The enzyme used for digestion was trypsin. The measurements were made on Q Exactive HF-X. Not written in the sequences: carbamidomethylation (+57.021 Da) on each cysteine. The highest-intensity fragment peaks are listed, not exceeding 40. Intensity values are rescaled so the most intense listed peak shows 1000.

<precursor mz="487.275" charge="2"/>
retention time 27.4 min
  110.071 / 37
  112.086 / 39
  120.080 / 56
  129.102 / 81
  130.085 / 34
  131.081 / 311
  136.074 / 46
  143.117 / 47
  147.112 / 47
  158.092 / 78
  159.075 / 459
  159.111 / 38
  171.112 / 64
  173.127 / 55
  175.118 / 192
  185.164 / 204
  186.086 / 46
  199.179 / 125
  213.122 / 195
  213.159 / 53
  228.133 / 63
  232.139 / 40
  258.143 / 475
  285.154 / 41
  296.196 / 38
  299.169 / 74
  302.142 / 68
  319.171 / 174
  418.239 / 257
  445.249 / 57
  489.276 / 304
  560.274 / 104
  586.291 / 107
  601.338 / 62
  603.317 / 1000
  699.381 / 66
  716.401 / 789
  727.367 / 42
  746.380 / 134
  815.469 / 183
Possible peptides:
1) SAVINAVSGR, probability 0.50
2) SAVLNAVSGR, probability 0.50
Neutral mass: 972.535 Da
Annotation for the leading candidate: 175.118 [y1 +R]; 232.139 [y2 +G]; 319.171 [y3 +S]; 418.239 [y4 +V]; 489.276 [y5 +A]; 603.317 [y6 +N]; 716.401 [y7 +I]; 815.469 [y8 +V]; 159.075 [b2 +SA]; 258.143 [b3 +V]; 158.092 [y1-NH3]; 302.142 [y3-NH3]; 586.291 [y6-NH3]; 699.381 [y7-NH3]; 131.081 [a2]; 143.117 [int(AV-CO)]; 171.112 [int(AV)]; 185.164 [int(VI-CO)]; 186.086 [int(NA)]; 213.159 [int(VI)]; 228.133 [int(IN)]; 285.154 [int(NAV)]; 299.169 [int(INA)]; 112.086 [R-NH3 immonium]